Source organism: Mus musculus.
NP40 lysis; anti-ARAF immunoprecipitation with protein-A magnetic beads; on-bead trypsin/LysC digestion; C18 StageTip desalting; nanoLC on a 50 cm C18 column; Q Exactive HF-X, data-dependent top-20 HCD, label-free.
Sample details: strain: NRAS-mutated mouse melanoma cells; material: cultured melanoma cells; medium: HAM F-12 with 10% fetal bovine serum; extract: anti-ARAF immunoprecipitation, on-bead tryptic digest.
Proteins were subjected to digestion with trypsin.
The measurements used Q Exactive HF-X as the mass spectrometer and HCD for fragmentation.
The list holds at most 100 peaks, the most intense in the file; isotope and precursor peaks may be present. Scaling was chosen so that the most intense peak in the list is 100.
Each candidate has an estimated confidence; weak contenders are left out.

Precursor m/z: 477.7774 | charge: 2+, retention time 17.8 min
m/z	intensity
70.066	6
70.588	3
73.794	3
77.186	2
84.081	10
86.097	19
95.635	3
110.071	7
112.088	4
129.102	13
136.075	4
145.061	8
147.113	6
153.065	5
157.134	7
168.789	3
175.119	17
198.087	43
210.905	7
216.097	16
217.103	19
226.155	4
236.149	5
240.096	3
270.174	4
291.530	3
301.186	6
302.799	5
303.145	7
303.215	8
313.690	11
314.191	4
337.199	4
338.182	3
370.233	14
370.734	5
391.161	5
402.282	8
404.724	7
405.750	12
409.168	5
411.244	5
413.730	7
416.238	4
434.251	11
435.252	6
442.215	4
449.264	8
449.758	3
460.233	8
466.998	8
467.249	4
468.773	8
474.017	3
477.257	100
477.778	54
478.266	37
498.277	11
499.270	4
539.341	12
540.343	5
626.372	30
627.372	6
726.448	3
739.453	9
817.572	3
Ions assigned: y1 +K at 147.113; y2 +R at 303.215; y3 +V at 402.282; y4 +H at 539.341; y4++ at 270.174; y5 +S at 626.372; y5++ at 313.690; y6 +L at 739.453; y6++ at 370.233; y7++ +A at 405.750; y8++ +S at 449.264; b2 +GS at 145.061; b3 +A at 216.097; b8++ at 404.724; y1-H2O at 129.102; b3-H2O at 198.087; prec-H2O++ at 468.773; prec++ at 477.778; int LSH at 338.182; imm K-NH3 at 84.081; imm L/I at 86.097; imm H at 110.071; imm R-NH3 at 112.088; y5++ M+1 at 314.191; y6++ M+1 at 370.734; y4 M+1 at 540.343; y5 M+1 at 627.372
Putative peptide: GSALSHVRK
ID confidence: 99%
Modified residues: none
Elemental formula: C40H71N15O12
Calculated monoisotopic mass: 953.5407 Da
Error: -0.4 ppm
Measured neutral mass: 953.540 Da
Cleavage: one end was not made by the enzyme
Order not shown by the fragments: none